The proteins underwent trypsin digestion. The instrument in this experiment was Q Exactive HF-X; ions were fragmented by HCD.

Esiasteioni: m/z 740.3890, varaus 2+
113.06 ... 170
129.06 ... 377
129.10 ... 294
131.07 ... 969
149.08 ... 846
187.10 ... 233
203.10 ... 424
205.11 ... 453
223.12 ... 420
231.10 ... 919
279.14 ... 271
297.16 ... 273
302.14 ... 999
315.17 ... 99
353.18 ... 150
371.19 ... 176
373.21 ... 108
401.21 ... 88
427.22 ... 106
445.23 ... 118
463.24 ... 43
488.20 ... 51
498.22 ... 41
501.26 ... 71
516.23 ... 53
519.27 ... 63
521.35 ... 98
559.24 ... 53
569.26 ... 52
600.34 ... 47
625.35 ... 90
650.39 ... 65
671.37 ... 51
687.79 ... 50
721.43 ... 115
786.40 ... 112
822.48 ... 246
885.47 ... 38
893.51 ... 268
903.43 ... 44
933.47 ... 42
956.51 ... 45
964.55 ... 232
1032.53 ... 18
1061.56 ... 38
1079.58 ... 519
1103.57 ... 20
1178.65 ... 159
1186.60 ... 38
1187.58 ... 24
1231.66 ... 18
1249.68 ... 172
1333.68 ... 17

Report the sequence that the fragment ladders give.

The precursor m/z of 740.3890 at charge 2+ translates to a neutral mass of 1478.763 Da.

The y series goes from the C-terminus, and its starting value is water plus a proton (19.018):
y? 521.35: +502.33 = an unresolved gap
y? 650.39: +129.04 = E
y? 721.43: +71.04 = A
y? 822.48: +101.05 = T
y? 893.51: +71.03 = A
y? 964.55: +71.04 = A
y? 1079.58: +115.03 = D
y? 1178.65: +99.07 = V
y? 1249.68: +71.03 = A
From: last y ion; to: whole peptide (MH+); difference: 230.09 = possibly E + T, or M + V (order not shown)

For the b series, read from the N-terminus and start from a proton (1.007):
b2 231.10: +230.09 = possibly E + T, or M + V (order not shown)
b3 302.14: +71.04 = A
b4 401.21: +99.07 = V
b5 516.23: +115.02 = D
b? 1186.60: +670.37 = an unresolved gap
b? 1333.68: +147.08 = F
MH+ minus water minus the last b ion: 128.08 = K

Joining the ladders at b 1186.60 and y 521.35: 227.17 = possibly K + V (order not shown)

From these steps alone: {230.09}AVDAATAE{227.17}FK.

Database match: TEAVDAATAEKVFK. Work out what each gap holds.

230.09 Da is TE, whose residues add up to 230.090.
227.17 Da is KV, whose residues add up to 227.163.
Whole peptide: calculated 1478.762 Da, measured 1478.763.

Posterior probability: 0.99
Peak annotations: 129.10 y(1)-H2O | 203.10 a(2) | 231.10 b(2) | 302.14 b(3) | 315.17 int AATA | 401.21 b(4) | 498.22 b(5)-H2O | 516.23 b(5) | 521.35 y(4) | 569.26 b(6)-H2O | 625.35 y(12)++ | 650.39 y(5) | 721.43 y(6) | 822.48 y(7) | 893.51 y(8) | 964.55 y(9) | 1061.56 y(10)-H2O | 1079.58 y(10) | 1178.65 y(11) | 1186.60 b(12) | 1249.68 y(12) | 1333.68 b(13)